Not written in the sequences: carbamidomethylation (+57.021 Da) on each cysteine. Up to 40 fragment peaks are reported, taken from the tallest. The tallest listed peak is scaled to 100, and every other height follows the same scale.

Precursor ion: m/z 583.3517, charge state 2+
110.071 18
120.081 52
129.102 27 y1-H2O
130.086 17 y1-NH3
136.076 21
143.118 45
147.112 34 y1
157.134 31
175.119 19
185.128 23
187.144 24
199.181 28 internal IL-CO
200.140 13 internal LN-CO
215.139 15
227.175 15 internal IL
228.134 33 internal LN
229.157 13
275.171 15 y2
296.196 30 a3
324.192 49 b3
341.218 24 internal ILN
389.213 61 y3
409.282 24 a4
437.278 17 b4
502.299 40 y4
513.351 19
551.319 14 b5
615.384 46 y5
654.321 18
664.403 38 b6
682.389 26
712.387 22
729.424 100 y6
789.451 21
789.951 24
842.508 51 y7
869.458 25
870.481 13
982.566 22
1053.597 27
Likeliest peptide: [Gln->pyro-Glu]-QVILNLINQK
ID confidence: confident
Modified residues: cyclisation to pyroglutamate on the N-terminus; Theoretical neutral mass: 1164.6867 Da; Mass error: +1.9 ppm; Share of listed intensity explained: 59%; Bonds covered: 7 of 9; Precursor neutral mass: 1164.689 Da; Residues whose order the peaks leave open: Q1-I3

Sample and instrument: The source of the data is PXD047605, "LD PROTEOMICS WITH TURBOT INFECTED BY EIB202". This sample is of Scophthalmus maximus origin. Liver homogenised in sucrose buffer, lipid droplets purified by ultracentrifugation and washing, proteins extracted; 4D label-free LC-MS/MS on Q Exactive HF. Recorded for this sample: material: liver lipid droplets; time: 48 hours post-injection; treatment: PBS injection (control). Peptides were generated by digestion with trypsin. MS/MS on Q Exactive HF, fragmentation by HCD.